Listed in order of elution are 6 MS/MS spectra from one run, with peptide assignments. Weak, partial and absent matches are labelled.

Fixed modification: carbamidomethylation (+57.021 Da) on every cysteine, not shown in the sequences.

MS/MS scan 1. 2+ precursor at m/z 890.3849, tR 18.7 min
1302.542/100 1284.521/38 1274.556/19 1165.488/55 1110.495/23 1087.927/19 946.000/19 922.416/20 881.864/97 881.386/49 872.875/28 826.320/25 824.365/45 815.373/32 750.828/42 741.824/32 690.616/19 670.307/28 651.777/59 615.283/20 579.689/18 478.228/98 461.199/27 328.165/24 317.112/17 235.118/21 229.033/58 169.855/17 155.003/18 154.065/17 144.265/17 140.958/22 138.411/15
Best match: KTDTSHHDQDHPTFN - 90%
PTMs: none; Molecular formula: C74H106N24O28; Matched intensity: 66%
Matched peaks:
m/z 478.23: y4
m/z 615.28: y5
m/z 670.31: b6
m/z 922.42: b8
m/z 1165.49: b10
m/z 1302.54: b11
m/z 651.78: b11++
m/z 750.83: b13++
m/z 824.37: b14++
m/z 461.20: y4-NH3
m/z 1284.52: b11-H2O
m/z 741.82: b13-H2O++
m/z 1274.56: a11
m/z 881.39: p-H2O++
m/z 881.86: p-NH3++
m/z 235.12: HP internal

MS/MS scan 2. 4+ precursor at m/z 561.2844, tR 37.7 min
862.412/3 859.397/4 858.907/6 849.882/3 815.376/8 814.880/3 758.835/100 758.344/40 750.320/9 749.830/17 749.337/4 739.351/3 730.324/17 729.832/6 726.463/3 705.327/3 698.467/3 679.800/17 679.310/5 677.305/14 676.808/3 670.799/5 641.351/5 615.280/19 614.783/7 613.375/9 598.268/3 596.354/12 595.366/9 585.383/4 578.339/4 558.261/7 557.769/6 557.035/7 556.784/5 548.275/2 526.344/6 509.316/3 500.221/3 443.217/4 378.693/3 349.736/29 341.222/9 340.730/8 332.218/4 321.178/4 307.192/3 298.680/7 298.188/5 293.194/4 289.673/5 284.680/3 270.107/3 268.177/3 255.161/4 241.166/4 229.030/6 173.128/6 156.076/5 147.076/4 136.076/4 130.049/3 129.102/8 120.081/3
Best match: KQRLLSGNYSFIPDAMTATE - 60%
Matched peaks:
m/z 526.34: b4
m/z 726.46: b6
m/z 130.05: y1-H2O
m/z 120.08: b2-H2O++
m/z 509.32: b4-NH3
m/z 255.16: b4-NH3++
m/z 698.47: a6
m/z 556.78: p-H2O++++
m/z 557.04: p-NH3++++
m/z 136.08: imm. Y

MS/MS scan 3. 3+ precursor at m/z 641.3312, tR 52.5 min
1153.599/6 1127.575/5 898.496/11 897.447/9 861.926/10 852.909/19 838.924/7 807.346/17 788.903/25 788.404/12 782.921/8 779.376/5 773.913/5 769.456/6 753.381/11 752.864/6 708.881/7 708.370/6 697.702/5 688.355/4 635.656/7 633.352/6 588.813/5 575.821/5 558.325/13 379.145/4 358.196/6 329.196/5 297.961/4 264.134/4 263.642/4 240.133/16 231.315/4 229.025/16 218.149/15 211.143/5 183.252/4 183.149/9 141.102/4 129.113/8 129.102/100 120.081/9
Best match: KAFCAGGDIRVISEAEKA - 90%
PTMs: only the fixed ones; Molecular formula: C82H136N24O27S; Matched intensity: 33%
Matched peaks:
m/z 218.15: y2
m/z 558.33: y10++
m/z 708.37: y14++
m/z 861.93: y16++
m/z 897.45: y17++
m/z 807.35: b8
m/z 688.36: b13++
m/z 788.40: b15++
m/z 852.91: b16++
m/z 779.38: y15-H2O++
m/z 329.20: b3-H2O
m/z 635.66: p-NH3+++
m/z 379.15: AFC internal
m/z 120.08: imm. F
m/z 129.11: imm. R

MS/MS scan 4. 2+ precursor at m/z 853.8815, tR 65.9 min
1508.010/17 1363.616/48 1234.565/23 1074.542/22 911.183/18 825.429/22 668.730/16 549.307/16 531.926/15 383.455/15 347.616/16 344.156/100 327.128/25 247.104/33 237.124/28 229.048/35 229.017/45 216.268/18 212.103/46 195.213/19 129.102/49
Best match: KLCMGSGLNLCEPNN - 90%
PTMs: only the fixed ones; Molecular formula: C68H115N21O24S3; Matched intensity: 47%
Matched peaks:
m/z 247.10: y2
m/z 344.16: y3
m/z 1074.54: b10
m/z 1234.57: b11
m/z 1363.62: b12
m/z 327.13: y3-NH3
m/z 212.10: PN internal

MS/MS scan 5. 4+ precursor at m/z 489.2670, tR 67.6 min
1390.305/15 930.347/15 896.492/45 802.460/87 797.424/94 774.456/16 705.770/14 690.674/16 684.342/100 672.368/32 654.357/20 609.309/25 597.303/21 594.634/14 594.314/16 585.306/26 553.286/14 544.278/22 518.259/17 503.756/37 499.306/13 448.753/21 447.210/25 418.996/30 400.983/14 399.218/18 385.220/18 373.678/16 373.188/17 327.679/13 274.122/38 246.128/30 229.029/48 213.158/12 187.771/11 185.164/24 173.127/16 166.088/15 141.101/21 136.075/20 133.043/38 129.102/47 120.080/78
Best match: KAGAGLSSLCLVLSTRPHS - 90%
PTMs: only the fixed ones; Molecular formula: C83H144N26O26S; Matched intensity: 44%
Matched peaks:
m/z 597.30: y5
m/z 684.34: y6
m/z 797.42: y7
m/z 399.22: y7++
m/z 896.49: y8
m/z 448.75: y8++
m/z 585.31: y10++
m/z 385.22: b5
m/z 672.37: b8
m/z 120.08: b3-H2O++
m/z 654.36: b8-H2O
m/z 327.68: b8-H2O++
m/z 373.19: CLV internal
m/z 133.04: imm. C(cam)

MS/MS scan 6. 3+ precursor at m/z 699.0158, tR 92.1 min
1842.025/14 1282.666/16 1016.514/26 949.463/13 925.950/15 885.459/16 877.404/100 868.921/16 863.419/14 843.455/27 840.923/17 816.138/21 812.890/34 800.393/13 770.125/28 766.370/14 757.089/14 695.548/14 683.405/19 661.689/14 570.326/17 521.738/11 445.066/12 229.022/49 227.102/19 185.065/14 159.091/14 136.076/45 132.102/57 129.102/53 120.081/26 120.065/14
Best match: KNVDLLSDMVQEHDEPIL - 90%
PTMs: none; Molecular formula: C90H147N23O32S; Matched intensity: 39%
Matched peaks:
m/z 132.10: y1
m/z 570.33: b5
m/z 683.41: b6
m/z 885.46: b8
m/z 1016.51: b9
m/z 812.89: b14++
m/z 877.40: b15++
m/z 925.95: b16++
m/z 868.92: y15-NH3++

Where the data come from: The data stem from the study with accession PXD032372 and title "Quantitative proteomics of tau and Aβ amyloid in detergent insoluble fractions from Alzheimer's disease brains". The sample was sourced from Homo sapiens. Recorded for this sample: material: frontal cortex; clinical group: Alzheimer's disease. The digest was prepared with Lys-N. Spectra were recorded on Orbitrap Eclipse using HCD fragmentation.